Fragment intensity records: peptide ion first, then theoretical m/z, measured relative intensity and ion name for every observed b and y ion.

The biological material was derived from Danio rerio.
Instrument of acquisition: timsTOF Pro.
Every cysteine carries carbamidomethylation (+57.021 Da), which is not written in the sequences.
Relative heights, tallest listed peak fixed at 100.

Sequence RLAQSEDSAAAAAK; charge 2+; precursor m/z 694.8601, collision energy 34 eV
218.15 87 y2
341.23 44 b3
360.22 78 y4
431.26 60 y5
469.29 43 b4
502.30 54 y6
556.32 36 b5
589.33 51 y7
685.36 51 b6
704.36 17 y8
800.39 100 b7
887.42 41 b8
958.46 35 b9
1029.50 19 b10
1100.53 40 b11
1171.57 17 b12
1242.61 54 b13

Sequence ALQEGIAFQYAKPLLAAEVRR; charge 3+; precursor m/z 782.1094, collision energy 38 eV
185.13 41 b2
313.19 41 b3
351.21 50 y6²⁺
430.29 10 y3
442.23 10 b4
499.25 37 b5
512.82 38 y9²⁺
559.33 13 y4
576.86 16 y10²⁺
612.34 67 b6
612.38 23 y11²⁺
630.37 4 y5
683.37 10 b7
693.91 60 y12²⁺
701.41 15 y6
709.38 81 b13²⁺
757.94 23 y13²⁺
814.49 27 y7
822.46 23 b15²⁺
830.44 17 b8
831.48 18 y14²⁺
857.98 22 b16²⁺
867.00 95 y15²⁺
893.50 12 b17²⁺
923.54 29 y16²⁺
927.57 22 y8
952.05 49 y17²⁺
958.50 31 b9
1007.55 43 b19²⁺
1016.57 56 y18²⁺
1024.63 16 y9
1080.60 100 y19²⁺
1085.60 8 b20²⁺
1121.56 25 b10
1137.14 4 y20²⁺
1152.72 17 y10
1192.60 6 b11
1223.76 18 y11
1386.82 14 y12
1514.88 4 y13

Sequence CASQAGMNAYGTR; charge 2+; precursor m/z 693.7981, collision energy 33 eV
232.08 30 b2
319.11 65 b3
333.19 33 y3
447.17 14 b4
496.25 100 y4
518.20 36 b5
567.29 51 y5
575.22 33 b6
681.33 21 y6
706.26 21 b7
812.37 37 y7
820.31 21 b8
869.39 63 y8
891.34 28 b9
940.43 46 y9
1068.49 16 y10
1155.52 38 y11
1226.56 9 y12

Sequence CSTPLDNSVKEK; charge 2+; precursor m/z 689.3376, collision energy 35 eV
276.16 74 y2
349.12 100 b3
404.25 11 y3
503.32 12 y4
559.25 68 b5
590.35 57 y5
674.28 58 b6
704.39 14 y6
788.32 57 b7
819.42 14 y7
875.36 50 b8
932.50 41 y8
1029.56 83 y9
1130.61 27 y10

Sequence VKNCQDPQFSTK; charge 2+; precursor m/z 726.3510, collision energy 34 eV
335.19 64 y3
342.21 92 b3
482.26 64 y4
502.24 26 b4
630.30 44 b5
707.37 100 y6
745.33 47 b6
822.40 37 y7
950.46 15 y8
970.44 35 b8
1110.49 31 y9
1224.53 12 y10

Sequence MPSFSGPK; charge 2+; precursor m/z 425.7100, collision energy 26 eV
244.17 5 y2
301.19 11 y3
316.13 7 b3
388.22 16 y4
535.29 19 y5
607.25 4 b6
622.32 28 y6
719.37 100 y7

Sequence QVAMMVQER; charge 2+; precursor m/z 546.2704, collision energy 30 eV
228.13 5 b2
299.17 11 b3
304.16 18 y2
430.21 10 b4
432.22 22 y3
531.29 100 y4
561.25 8 b5
660.32 6 b6
662.33 26 y5
793.37 23 y6
864.41 48 y7
963.48 9 y8

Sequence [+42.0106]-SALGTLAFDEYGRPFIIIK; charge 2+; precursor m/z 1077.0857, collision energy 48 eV
260.20 77 y2
314.17 100 b3
371.19 64 b4
373.28 61 y3
472.24 76 b5
486.36 61 y4
585.32 70 b6
633.43 17 y5
656.36 62 b7
730.49 59 y6
918.46 30 b9
943.61 18 y8
1047.50 35 b10
1423.69 70 b13

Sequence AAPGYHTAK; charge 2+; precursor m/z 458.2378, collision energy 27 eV
218.15 19 y2
319.20 60 y3
456.26 57 y4
619.32 41 y5
676.34 100 y6
773.39 38 y7

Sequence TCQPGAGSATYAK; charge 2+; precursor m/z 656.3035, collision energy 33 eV
262.09 52 b2
390.14 37 b3
482.26 43 y4
553.30 100 y5
615.26 45 b6
640.33 13 y6
697.35 40 y7
768.39 16 y8
825.41 75 y9
922.46 79 y10

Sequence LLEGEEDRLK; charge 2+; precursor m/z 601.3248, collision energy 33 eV
227.18 20 b2
356.22 9 b3
413.24 11 b4
416.30 25 y3
531.32 31 y4
542.28 6 b5
660.37 31 y5
671.32 8 b6
786.35 5 b7
789.41 19 y6
846.43 86 y7
942.45 17 b8
975.47 100 y8
1088.56 12 y9

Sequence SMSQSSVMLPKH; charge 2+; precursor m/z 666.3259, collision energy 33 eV
219.08 44 b2
284.17 27 y2
306.11 7 b3
381.22 100 y3
434.17 7 b4
494.31 60 y4
521.20 38 b5
625.35 47 y5
707.30 79 b7
724.42 16 y6
811.45 26 y7
838.34 32 b8
898.48 71 y8
1026.54 35 y9
1113.57 42 y10